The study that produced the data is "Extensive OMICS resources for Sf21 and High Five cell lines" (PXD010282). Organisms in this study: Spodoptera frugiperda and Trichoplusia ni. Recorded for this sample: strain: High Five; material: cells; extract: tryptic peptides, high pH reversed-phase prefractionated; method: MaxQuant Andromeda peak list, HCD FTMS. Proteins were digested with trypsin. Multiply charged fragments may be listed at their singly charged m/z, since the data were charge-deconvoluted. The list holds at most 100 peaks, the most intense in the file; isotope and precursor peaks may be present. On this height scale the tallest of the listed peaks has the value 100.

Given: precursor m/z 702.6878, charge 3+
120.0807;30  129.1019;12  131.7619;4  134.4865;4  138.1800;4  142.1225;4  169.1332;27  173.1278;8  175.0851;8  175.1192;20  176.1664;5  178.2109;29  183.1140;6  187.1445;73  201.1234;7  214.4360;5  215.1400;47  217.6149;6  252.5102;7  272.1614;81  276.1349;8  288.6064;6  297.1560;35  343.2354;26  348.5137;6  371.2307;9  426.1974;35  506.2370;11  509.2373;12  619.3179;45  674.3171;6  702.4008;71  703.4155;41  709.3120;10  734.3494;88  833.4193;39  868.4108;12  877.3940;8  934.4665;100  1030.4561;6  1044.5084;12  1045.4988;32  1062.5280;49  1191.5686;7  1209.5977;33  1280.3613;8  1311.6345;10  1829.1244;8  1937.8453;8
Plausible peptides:
#1 TLGVPAQETFQTVDLW[+15.9949]ER: 75%
Observed mass: 2105.042 Da
Assigned peaks:
  120.08 immonium F
  173.13 int. TV-28
  175.12 y1
  183.11 int. TV-18
  187.14 a2
  201.12 int. TV
  215.14 b2
  272.16 b3
  276.13 int. FQ
  297.16 int. PAQ
  343.24 a4
  371.23 b4
  426.20 int. PAQE
  506.24 y3
  619.32 y4
  674.32 int. PAQETF
  734.35 y5
  833.42 y6
  934.47 y7
  1044.51 y8-18
  1045.50 y8-17
  1062.53 y8
  1209.60 y9